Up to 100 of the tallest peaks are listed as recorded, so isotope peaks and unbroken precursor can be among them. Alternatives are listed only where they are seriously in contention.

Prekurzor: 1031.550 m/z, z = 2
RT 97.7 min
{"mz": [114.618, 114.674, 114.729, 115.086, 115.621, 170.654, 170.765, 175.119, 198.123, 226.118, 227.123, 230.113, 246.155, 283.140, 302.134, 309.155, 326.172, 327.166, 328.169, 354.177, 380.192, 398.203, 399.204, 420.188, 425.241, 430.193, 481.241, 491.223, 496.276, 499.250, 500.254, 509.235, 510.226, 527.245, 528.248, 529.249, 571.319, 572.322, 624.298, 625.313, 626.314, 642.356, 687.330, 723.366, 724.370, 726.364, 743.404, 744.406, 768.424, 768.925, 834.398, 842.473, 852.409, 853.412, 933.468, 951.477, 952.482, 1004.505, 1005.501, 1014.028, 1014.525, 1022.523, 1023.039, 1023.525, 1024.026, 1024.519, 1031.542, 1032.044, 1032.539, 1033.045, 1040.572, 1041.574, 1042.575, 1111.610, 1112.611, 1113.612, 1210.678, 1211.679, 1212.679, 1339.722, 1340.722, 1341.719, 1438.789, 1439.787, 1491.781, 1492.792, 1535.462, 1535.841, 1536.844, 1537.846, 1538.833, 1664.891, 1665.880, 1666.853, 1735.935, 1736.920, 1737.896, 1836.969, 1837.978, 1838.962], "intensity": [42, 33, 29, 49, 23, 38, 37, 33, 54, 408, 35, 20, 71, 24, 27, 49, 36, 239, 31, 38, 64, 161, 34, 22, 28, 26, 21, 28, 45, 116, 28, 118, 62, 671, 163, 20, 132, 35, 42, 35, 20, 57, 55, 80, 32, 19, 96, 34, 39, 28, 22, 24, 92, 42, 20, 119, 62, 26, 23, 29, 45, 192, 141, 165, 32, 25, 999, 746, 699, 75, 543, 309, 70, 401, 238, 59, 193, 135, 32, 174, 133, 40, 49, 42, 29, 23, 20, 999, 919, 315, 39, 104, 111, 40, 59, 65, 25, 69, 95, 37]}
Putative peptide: PQTAEPVEVAPTVTAPVEAR
Estimated confidence: 0.99
PTMs: none; Calculated mass: 2061.0742 Da; Share of listed intensity explained: 92%; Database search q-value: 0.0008; Protein match: SPOR domain-containing protein (DWX27_06445, A0A3E4ILP4); Organism: Bacteroides intestinalis; Observed mass: 2061.085 Da; Termini: one end was not made by the enzyme
Peak assignments:
y1: 175.119
y2: 246.155
y5: 571.319
y6: 642.356
y7: 743.404
y8: 842.473
y10: 1040.572
y11: 1111.610
y12: 1210.678
y13: 1339.722
y14: 1438.789
y15: 1535.841
y15²⁺: 768.424
y16: 1664.891
y17: 1735.935
y18: 1836.969
b2: 226.118
b3: 327.166
b4: 398.203
b5: 527.245
b6: 624.298
b7: 723.366
b8: 852.409
b9: 951.477
b10: 1022.523
b15: 1491.781
b3-H2O: 309.155
b4-H2O: 380.192
b5-H2O: 509.235
b8-H2O: 834.398
b9-H2O: 933.468
b10-H2O: 1004.505
a2: 198.123
a5: 499.250
prec-NH3²⁺: 1023.039
prec²⁺: 1031.542
int. QT: 230.113
int. TAE: 302.134
int. EPV: 326.172
int. PVEV: 425.241
int. QTAE: 430.193
int. PVEVA: 496.276
b2+i: 227.123
b3+i: 328.169
b4+i: 399.204
a5+i: 500.254
b5+i: 528.248
b5+2i: 529.249
y5+i: 572.322
b7+i: 724.370
y7+i: 744.406
y15²⁺+i: 768.925
b8+i: 853.412
b9+i: 952.482
b10-H2O+i: 1005.501
b10+i: 1023.525
prec²⁺+i: 1032.044
prec²⁺+2i: 1032.539
prec²⁺+3i: 1033.045
y10+i: 1041.574
y10+2i: 1042.575
y11+i: 1112.611
y11+2i: 1113.612
y12+i: 1211.679
y12+2i: 1212.679
y13+i: 1340.722
y13+2i: 1341.719
y14+i: 1439.787
b15+i: 1492.792
y15+i: 1536.844
y15+2i: 1537.846
y18+i: 1837.978

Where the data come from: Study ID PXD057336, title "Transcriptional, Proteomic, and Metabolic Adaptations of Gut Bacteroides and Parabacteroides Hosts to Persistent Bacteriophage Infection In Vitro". The protease here was trypsin. MS instrument: Orbitrap Exploris 480 | fragmentation: HCD.